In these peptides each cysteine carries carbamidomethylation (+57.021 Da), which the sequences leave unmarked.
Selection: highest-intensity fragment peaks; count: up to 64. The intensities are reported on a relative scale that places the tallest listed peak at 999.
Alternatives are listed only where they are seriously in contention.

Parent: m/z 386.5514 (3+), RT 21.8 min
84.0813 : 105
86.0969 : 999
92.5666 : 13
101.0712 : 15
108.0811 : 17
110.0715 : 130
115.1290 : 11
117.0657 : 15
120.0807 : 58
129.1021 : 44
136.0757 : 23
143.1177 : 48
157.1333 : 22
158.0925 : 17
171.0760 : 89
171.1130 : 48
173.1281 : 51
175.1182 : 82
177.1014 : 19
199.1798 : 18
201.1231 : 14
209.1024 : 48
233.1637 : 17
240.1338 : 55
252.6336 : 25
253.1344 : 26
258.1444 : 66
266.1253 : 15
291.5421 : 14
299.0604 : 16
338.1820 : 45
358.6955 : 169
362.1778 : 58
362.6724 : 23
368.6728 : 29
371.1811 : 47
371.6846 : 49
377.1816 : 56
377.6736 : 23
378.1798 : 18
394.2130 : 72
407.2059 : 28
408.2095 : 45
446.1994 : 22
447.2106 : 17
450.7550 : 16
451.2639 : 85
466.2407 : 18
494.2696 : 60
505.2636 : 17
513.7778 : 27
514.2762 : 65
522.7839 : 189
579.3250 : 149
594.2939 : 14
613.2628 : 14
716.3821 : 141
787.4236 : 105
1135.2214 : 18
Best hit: LGSLAHQIYR
Chance of being right: 0.99
PTMs: none | Chemical formula: C52H84N16O14 | Bond coverage: 9 of 9 | Protein match: 3-hydroxyisobutyrate dehydrogenase, mitochondrial (HIBADH, P31937) | Residues: 302-311 | Protein's organism: Homo sapiens | Precursor neutral mass: 1156.632 Da | Residues whose order the peaks leave open: none
Matched peaks: Imm-L/I 86.0969 | Imm-Q 101.0712 | Imm-H 110.0715 | Imm-Y 136.0757 | a2 143.1177 | y1-NH3 158.0925 | b2 171.1130 | internal SL-CO 173.1281 | y1 175.1182 | internal SL 201.1231 | internal AH 209.1024 | b3-H2O 240.1338 | b3 258.1444 | internal HQ 266.1253 | y2 338.1820 | y5^2 358.6955 | y6^2 394.2130 | y7^2 450.7550 | y3 451.2639 | y8^2 494.2696 | y9-H2O^2 513.7778 | y9^2 522.7839 | b6 579.3250 | y5 716.3821 | y6 787.4236

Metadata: Taxon: Homo sapiens. Recorded for this sample: run type: fraction series; strain: MHCC97H; material: cells; health: hepatocellular carcinoma; method: Q Exactive, data-dependent LC-MS/MS; fraction: fraction 11. Precursors were fragmented using HCD.